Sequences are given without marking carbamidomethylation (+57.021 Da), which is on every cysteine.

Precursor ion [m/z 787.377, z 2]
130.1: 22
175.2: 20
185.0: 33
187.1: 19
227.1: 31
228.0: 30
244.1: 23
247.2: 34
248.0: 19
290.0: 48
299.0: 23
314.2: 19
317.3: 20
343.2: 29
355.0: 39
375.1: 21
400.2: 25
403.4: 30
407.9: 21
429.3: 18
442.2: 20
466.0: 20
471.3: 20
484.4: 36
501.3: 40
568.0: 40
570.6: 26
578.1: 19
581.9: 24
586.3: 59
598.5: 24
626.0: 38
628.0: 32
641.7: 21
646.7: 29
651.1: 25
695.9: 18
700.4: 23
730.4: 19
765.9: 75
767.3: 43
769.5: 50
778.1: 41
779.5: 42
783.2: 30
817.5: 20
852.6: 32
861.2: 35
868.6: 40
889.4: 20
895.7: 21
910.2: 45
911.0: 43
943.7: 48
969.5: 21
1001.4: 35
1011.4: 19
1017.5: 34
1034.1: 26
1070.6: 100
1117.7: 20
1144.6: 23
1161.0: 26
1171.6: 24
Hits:
1. [Carbamyl]-MDLTTTTTHWAPR (prob. 0.80)
2. another sequence or form (prob. 0.20)
Observed mass: 1572.739 Da
Annotated peaks:
130.1: 22 ?
175.2: 20 y1 or b1
185.0: 33 ?
187.1: 19 ?
227.1: 31 ?
228.0: 30 ?
244.1: 23 ?
247.2: 34 ?
248.0: 19 ?
290.0: 48 b2
299.0: 23 ?
314.2: 19 ?
317.3: 20 ?
343.2: 29 y3
355.0: 39 ?
375.1: 21 a3
400.2: 25 ?
403.4: 30 b3
407.9: 21 ?
429.3: 18 ?
442.2: 20 ?
466.0: 20 ?
471.3: 20 ?
484.4: 36 ?
501.3: 40 ?
568.0: 40 ?
570.6: 26 ?
578.1: 19 ?
581.9: 24 ?
586.3: 59 y10^2
598.5: 24 ?
626.0: 38 ?
628.0: 32 ?
641.7: 21 ?
646.7: 29 ?
651.1: 25 ?
695.9: 18 ?
700.4: 23 y12^2 or b12^2
730.4: 19 ?
765.9: 75 ?
767.3: 43 y6
769.5: 50 ?
778.1: 41 parent-H2O^2
779.5: 42 ?
783.2: 30 ?
817.5: 20 ?
852.6: 32 ?
861.2: 35 ?
868.6: 40 y7
889.4: 20 ?
895.7: 21 ?
910.2: 45 ?
911.0: 43 ?
943.7: 48 ?
969.5: 21 y8
1001.4: 35 ?
1011.4: 19 ?
1017.5: 34 ?
1034.1: 26 ?
1070.6: 100 y9
1117.7: 20 ?
1144.6: 23 ?
1161.0: 26 ?
1171.6: 24 y10

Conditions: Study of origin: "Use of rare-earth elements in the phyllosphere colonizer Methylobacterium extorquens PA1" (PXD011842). The sample comes from Methylorubrum extorquens PA1. Conditions of this sample: strain: PA1; material: bacterial cells. Proteins were subjected to digestion with trypsin. Fragmentation was carried out by HCD, with Orbitrap Fusion as the instrument. Fragment m/z values are accurate only to about 0.5.